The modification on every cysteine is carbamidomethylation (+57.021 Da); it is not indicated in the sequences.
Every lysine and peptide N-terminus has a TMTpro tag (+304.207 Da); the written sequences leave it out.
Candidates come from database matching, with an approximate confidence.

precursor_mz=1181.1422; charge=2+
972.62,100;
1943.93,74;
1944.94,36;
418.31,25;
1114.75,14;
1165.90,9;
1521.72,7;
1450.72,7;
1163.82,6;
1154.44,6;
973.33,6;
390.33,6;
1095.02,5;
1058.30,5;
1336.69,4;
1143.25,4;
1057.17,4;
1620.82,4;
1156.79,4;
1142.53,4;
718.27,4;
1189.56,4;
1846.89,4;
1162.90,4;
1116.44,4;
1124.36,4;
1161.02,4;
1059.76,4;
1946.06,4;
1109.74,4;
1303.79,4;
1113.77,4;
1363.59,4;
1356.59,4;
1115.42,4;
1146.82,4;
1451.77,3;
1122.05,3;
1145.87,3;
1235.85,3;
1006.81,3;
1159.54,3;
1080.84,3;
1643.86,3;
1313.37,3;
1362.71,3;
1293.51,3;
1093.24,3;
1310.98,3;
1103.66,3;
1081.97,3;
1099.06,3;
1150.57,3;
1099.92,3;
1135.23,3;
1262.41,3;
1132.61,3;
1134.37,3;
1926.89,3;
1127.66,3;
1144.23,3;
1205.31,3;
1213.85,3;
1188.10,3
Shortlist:
1. LPPEVANFMQLVELDVSR, probability 99%
Mods: only the fixed ones
Calculated monoisotopic mass: 2360.2735 Da
Error: -1.5 ppm
Matched intensity: 60%
From protein: Protein scribble homolog (SCRIB, Q14160)
Protein's organism: Homo sapiens
Order not fixed by the main ion series: P3-E4, Q10-V12, E13-R18
Assignments: a1 = 390.33 | b1 = 418.31 | y6 = 718.27 | y17++ = 972.62 | y10 = 1189.56 | b9 = 1303.79 | y11 = 1336.69 | y12 = 1450.72 | y12 M+1 = 1451.77 | y13 = 1521.72 | y14 = 1620.82 | b12 = 1643.86 | y16 = 1846.89 | y17-NH3 = 1926.89 | y17 = 1943.93 | y17 M+1 = 1944.94

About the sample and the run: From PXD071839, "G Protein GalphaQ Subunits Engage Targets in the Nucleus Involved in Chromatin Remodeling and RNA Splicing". Species: Homo sapiens. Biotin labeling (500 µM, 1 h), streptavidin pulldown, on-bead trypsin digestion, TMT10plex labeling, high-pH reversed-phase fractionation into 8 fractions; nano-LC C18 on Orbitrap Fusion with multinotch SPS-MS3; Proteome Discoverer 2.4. Sample conditions: strain: HEK293A; material: cells; extract: streptavidin pulldown of biotinylated proteins; multiplexed conditions: Galphaq(Q209L)-TurboID, Galphaq(wild type)-TurboID, TurboID-CaaX control. Digestion: trypsin. MS instrument: Orbitrap Fusion | fragmentation: CID. Fragment m/z values are accurate only to about 0.5.